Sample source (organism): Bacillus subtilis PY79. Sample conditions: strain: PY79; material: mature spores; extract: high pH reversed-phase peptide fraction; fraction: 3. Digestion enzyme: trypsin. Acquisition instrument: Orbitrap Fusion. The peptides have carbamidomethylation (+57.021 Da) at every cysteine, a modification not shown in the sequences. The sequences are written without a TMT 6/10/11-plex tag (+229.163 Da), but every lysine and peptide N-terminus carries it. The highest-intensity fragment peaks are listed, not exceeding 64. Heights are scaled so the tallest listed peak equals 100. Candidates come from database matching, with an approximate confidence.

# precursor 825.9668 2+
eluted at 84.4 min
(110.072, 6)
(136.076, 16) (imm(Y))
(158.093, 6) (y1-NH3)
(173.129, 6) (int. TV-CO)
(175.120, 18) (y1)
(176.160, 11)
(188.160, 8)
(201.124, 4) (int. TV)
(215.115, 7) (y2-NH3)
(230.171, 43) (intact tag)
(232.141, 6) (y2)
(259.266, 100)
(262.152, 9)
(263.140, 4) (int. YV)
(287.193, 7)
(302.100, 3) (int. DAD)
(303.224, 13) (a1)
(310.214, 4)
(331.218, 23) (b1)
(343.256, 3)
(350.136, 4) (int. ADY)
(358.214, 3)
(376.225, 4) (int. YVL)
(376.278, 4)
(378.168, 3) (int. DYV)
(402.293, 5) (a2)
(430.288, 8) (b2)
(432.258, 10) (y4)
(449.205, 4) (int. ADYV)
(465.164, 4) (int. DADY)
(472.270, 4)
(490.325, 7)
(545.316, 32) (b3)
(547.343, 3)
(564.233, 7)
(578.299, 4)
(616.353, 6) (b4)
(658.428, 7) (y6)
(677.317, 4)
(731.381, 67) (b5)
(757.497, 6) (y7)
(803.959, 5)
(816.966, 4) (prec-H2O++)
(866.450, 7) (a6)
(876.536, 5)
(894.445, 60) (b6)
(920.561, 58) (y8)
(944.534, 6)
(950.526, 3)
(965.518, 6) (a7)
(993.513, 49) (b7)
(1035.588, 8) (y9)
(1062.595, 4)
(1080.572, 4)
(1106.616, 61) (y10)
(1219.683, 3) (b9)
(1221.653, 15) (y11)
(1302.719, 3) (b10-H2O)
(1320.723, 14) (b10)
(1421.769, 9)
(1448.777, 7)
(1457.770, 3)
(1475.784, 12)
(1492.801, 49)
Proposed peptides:
#1 TVDADYVLITVGR, 0.99
Modifications: only the fixed ones; Theoretical neutral mass: 1649.9191 Da; Precursor mass error: -0.0 ppm; Bonds covered: 11 of 12; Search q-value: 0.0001; Source protein: Dihydrolipoyl dehydrogenase (pdhD, P21880); Protein's organism: Bacillus subtilis; Precursor neutral mass: 1649.919 Da